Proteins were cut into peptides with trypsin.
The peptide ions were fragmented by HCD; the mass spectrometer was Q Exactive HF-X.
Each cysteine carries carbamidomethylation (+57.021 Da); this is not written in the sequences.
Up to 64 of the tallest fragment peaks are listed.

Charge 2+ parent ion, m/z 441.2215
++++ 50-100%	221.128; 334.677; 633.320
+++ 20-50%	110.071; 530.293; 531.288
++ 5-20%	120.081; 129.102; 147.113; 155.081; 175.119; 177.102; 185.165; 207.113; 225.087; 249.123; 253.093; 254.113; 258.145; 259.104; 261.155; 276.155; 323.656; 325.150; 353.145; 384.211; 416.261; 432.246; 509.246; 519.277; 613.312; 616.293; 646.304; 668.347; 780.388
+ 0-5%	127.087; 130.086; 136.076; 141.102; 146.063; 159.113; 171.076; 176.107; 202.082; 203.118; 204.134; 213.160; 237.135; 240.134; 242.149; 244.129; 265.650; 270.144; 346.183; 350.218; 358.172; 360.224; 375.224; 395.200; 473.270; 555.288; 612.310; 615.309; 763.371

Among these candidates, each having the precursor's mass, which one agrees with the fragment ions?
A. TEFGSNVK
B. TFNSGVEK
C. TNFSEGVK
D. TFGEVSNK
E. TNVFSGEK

B, that is, TFNSGVEK.

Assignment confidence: 0.99
Peak identities:
m/z 147.113: y(1)
m/z 276.155: y(2)
m/z 375.224: y(3)
m/z 432.246: y(4)
m/z 519.277: y(5)
m/z 633.320: y(6)
m/z 780.388: y(7)
m/z 249.123: b(2)
m/z 129.102: y(1)-H2O
m/z 130.086: y(1)-NH3
m/z 258.145: y(2)-H2O
m/z 615.309: y(6)-H2O
m/z 616.293: y(6)-NH3
m/z 221.128: a(2)
m/z 244.129: internal-SGV
m/z 259.104: internal-NSG
m/z 358.172: internal-NSGV
m/z 120.081: imm F